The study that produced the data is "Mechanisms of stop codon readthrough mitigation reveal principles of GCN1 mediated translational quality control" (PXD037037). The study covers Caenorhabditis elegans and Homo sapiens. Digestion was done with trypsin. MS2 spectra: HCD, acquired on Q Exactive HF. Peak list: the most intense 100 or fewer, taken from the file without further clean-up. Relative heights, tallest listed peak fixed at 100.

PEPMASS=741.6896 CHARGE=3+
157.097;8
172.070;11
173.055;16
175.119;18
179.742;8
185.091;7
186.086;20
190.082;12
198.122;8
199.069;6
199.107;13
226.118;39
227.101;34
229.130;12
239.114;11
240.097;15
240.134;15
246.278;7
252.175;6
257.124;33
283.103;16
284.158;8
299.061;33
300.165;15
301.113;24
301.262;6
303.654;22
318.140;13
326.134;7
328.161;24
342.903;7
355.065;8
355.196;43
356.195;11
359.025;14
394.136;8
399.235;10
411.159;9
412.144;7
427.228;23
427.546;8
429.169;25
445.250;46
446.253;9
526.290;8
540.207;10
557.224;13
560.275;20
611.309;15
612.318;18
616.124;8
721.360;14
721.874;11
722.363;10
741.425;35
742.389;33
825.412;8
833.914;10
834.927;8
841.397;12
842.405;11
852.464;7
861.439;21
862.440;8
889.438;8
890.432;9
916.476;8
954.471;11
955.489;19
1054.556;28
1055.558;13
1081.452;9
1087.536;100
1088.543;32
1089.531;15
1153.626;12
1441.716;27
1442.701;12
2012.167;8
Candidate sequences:
#1 DGQQQPQPEKPESTLDGAAAR [confident, 99%]
Mass error: -4.2 ppm
Share of listed intensity explained: 40%
Cleavages seen: 10 of 20
Protein match: G patch domain and ankyrin repeat-containing protein 1 (GPANK1, O95872)
Location: 21-41
Protein's organism: Homo sapiens
Residues whose order the peaks leave open: D1-G2, P6-Q7, P8-K10, P11-E12, S13-L15, G17-A20
Ion assignments: 173.055 is b2; 175.119 is y1; 229.130 is y2-NH3; 283.103 is b3-H2O; 300.165 is y3-NH3; 301.113 is b3; 355.196 is internal PEK; 411.159 is b4-H2O; 412.144 is b4-NH3; 429.169 is b4; 445.250 is y5; 446.253 is y5 isotope; 540.207 is b5-NH3; 557.224 is b5; 560.275 is y6; 721.360 is y14 2+; 825.412 is y16-NH3 2+; 833.914 is y16 2+; 861.439 is y9; 862.440 is y9 isotope; 889.438 is y17-NH3 2+; 1087.536 is y11; 1088.543 is y11 isotope; 1441.716 is y14
Probably co-isolated: AGGAAVVITEPEHTK (2+), giving 186.086 is b3; 257.124 is b4; 328.161 is b5; 427.228 is b6; 611.309 is y5; 841.397 is y7